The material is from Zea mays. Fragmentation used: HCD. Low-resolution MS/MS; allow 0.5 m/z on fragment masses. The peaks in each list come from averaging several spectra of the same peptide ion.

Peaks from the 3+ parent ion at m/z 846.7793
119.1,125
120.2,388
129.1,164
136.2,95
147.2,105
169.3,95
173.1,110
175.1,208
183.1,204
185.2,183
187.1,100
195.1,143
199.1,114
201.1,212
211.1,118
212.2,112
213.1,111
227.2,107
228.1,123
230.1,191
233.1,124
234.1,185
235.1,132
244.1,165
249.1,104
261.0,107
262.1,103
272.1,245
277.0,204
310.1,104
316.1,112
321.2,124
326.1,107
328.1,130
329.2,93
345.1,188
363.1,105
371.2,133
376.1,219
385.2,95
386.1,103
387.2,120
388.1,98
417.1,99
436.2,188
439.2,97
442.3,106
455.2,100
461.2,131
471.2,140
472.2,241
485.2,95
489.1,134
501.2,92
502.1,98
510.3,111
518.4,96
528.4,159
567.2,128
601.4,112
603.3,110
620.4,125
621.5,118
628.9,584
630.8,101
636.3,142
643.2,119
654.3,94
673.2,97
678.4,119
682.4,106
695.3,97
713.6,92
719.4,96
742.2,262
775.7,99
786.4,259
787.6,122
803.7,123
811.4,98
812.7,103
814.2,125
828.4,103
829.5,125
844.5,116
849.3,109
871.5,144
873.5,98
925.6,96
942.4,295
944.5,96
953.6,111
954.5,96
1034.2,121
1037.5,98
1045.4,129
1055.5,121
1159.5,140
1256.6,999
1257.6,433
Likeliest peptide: LM(+15.99)DLPGVEALQVPGNSDGQTLIVR
P(correct): 99%
Other possibilities: none in contention
PTMs: oxidation on M2
Chemical formula: C109H184N30O37S
Calculated monoisotopic mass: 2537.3159 Da
Explained intensity: 29%
Cleavages seen: 12 of 23
Stretches of unproven order: L1-D3, P5-E8, G14-D17, G18-Q19, T20-L21, I22-V23
Peaks accounted for:
y1	175.1
a2	233.1
b3	376.1
y3	387.2
b4-H2O	471.2
b4	489.1
y5	601.4
y12^2+	628.9
y13^2+	678.4
y7	786.4
y7 M+1	787.6
b8	871.5
b9	942.4
b10-H2O	1037.5
b10	1055.5
y11	1159.5
y12	1256.6
y12 M+1	1257.6